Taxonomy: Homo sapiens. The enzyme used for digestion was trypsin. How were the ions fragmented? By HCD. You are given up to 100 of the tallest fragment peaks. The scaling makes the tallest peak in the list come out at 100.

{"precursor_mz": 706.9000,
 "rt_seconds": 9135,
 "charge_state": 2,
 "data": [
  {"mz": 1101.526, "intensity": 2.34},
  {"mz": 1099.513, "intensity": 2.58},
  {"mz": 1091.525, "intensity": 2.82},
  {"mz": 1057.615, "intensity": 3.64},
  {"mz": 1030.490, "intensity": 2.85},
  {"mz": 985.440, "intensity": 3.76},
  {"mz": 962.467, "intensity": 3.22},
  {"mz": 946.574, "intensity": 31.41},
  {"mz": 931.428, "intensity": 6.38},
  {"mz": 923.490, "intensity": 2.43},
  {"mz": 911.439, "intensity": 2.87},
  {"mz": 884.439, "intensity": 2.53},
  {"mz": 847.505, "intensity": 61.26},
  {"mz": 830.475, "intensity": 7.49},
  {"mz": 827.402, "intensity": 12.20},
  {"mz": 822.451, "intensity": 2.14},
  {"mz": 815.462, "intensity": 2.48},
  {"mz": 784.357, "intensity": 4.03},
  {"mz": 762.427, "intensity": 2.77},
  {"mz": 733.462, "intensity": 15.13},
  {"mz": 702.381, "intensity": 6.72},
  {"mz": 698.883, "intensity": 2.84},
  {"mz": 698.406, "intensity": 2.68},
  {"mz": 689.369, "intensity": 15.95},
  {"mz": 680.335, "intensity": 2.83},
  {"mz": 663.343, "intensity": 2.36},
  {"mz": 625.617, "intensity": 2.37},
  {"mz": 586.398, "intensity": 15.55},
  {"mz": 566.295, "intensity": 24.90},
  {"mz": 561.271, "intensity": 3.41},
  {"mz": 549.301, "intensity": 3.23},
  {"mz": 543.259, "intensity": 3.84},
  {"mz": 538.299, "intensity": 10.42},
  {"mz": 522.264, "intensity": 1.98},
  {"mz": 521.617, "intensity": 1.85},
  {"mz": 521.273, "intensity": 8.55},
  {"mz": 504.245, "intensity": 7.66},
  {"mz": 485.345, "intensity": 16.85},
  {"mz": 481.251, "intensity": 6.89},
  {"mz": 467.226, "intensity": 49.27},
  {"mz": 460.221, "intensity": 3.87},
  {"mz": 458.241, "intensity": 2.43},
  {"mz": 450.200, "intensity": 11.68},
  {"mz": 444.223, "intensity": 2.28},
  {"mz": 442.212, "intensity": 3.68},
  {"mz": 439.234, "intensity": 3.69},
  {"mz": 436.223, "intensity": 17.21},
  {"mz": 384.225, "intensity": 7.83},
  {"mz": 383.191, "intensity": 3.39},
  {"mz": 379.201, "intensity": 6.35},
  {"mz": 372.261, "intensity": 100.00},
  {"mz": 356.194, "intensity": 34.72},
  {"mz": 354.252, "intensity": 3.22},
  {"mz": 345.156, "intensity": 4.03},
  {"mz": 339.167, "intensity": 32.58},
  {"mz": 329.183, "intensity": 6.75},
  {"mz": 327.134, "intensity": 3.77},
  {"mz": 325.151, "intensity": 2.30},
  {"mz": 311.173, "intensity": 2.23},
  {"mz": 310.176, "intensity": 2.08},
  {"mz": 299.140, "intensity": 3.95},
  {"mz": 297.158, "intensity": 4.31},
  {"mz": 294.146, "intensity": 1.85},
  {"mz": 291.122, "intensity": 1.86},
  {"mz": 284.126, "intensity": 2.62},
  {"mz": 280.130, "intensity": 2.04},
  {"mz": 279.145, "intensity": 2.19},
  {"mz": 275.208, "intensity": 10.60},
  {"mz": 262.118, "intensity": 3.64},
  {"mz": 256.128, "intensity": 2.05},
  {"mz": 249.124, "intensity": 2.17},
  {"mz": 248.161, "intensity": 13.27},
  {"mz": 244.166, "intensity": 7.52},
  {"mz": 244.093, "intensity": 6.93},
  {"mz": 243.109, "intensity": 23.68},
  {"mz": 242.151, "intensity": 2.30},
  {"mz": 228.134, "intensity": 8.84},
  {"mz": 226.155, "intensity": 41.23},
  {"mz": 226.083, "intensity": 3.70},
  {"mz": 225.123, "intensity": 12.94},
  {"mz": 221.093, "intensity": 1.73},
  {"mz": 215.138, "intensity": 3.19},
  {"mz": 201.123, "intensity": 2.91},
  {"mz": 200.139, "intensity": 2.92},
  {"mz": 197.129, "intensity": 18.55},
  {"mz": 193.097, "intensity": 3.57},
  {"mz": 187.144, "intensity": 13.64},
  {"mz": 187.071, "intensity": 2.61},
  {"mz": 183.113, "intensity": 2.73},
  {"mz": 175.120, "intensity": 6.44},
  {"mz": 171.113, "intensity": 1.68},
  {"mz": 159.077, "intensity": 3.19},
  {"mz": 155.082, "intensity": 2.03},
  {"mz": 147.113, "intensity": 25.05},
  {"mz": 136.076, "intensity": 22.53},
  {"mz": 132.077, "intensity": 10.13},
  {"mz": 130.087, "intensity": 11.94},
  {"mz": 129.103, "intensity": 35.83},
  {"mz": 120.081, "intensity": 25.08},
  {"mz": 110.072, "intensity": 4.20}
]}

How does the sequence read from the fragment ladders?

The uncharged mass of the precursor at m/z 706.9000 (2+) is 1411.785 Da.

From the C-terminus, the y series, with water plus one proton (19.018) as its origin:
y1 147.113: +128.095 = K
y2 275.208: +128.095 = K
y3 372.261: +97.053 = P
y4 485.345: +113.084 = L/I
y5 586.398: +101.053 = T
y6 733.462: +147.064 = F
y7 847.505: +114.043 = N
y8 946.574: +99.069 = V
The gap from the last y ion to the whole peptide (MH+) is 466.22, which corresponds to a gap, left open

b series, reading in from the N-terminus, initial value a proton (1.007):
b? 225.123: +224.116 = a gap, left open
b? 339.167: +114.044 = N
b? 467.226: +128.059 = Q
b? 566.295: +99.069 = V
b? 680.335: +114.040 = N
b? 827.402: +147.067 = F

Sequence with mass gaps: <gap 224.116>NQVNFTLPKK. Each L may be isoleucine.

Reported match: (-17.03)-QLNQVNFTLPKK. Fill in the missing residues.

224.116 = (-17.03)-QL (calculated 224.116)
Its calculated mass is 1411.782 Da, and the precursor gives 1411.785.

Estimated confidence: firm, 99%
Explained peaks:
mz,ion
147.113,y1
275.208,y2
372.261,y3
485.345,y4
586.398,y5
733.462,y6
847.505,y7
946.574,y8
225.123,b2
339.167,b3
467.226,b4
566.295,b5
680.335,b6
827.402,b7
129.103,y1-H2O
130.087,y1-NH3
354.252,y3-H2O
830.475,y7-NH3
1057.615,y9-NH3
450.200,b4-NH3
197.129,a2
311.173,a3
439.234,a4
538.299,a5
187.144,TL-CO internal
200.139,LN-CO internal
215.138,TL internal
226.155,PK internal
228.134,LN internal
243.109,NQ internal
249.124,FT internal
262.118,NF internal
356.194,LNQ internal
120.081,immonium F